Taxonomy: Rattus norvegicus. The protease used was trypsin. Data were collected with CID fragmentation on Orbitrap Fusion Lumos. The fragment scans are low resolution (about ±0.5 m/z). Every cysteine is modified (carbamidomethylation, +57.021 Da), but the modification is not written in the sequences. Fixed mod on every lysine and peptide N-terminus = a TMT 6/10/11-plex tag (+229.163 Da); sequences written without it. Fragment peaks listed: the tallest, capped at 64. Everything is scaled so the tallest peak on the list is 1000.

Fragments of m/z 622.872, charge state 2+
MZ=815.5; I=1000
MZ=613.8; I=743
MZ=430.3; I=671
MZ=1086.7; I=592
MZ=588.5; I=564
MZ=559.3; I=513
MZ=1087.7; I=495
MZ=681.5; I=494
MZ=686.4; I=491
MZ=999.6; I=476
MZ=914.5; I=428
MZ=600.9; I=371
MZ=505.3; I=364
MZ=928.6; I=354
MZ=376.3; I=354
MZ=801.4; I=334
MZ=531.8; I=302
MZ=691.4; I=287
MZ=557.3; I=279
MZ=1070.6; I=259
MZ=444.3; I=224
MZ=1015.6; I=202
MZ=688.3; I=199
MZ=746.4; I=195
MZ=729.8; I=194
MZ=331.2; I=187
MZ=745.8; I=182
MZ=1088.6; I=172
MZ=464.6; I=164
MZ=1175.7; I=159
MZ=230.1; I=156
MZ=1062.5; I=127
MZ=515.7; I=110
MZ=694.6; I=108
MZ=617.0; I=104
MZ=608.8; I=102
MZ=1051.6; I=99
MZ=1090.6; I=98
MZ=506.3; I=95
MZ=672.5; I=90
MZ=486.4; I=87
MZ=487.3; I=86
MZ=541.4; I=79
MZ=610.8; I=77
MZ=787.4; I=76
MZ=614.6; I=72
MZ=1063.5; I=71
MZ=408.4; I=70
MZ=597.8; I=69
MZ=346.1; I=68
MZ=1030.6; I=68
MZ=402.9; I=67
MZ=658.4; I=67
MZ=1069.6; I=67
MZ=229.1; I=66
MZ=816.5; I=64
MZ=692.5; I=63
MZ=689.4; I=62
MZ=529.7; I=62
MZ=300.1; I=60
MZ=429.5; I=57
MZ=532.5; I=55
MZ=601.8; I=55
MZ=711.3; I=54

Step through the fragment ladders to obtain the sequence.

Precursor neutral mass is 1243.729 Da (m/z 622.872, charge state 2+).

y ladder from the C-terminus, baseline water + proton = 19.018:
y ion 430.3: +411.3 = a stretch that the mass alone does not identify
y ion 559.3: +129.0 = E
y ion 688.3: +129.0 = E
y ion 801.4: +113.1 = L/I
y ion 914.5: +113.1 = L/I
MH+ minus the last y ion: 330.2 = T with the terminal +229.16

b ladder from the N-terminus, baseline proton = 1.007:
b1 331.2: +330.2 = T with the terminal +229.16
b2 444.3: +113.1 = L/I
b3 557.3: +113.0 = L/I
b4 686.4: +129.1 = E
b5 815.5: +129.1 = E
b6 928.6: +113.1 = L/I
b7 999.6: +71.0 = A
b8 1070.6: +71.0 = A
From the final b ion to the full peptide (MH+, water subtracted): 156.1 = R

The match is TILEELAAR (calculated mass 1243.734 Da). The steps do not tell L from I, so the letters chosen there are not shown by the ladders.

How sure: secure
Fragment assignments: 815.5 -> b5, 613.8 -> parent-H2O^2, 430.3 -> y4, 559.3 -> y5, 686.4 -> b4, 999.6 -> b7, 914.5 -> y8, 928.6 -> b6, 801.4 -> y7, 557.3 -> b3, 1070.6 -> b8, 444.3 -> b2, 688.3 -> y6, 331.2 -> b1, 541.4 -> y5-H2O, 787.4 -> a5, 658.4 -> a4, 229.1 -> y2-NH3, 816.5 -> b5 isotope, 689.4 -> y6 isotope, 300.1 -> y3-NH3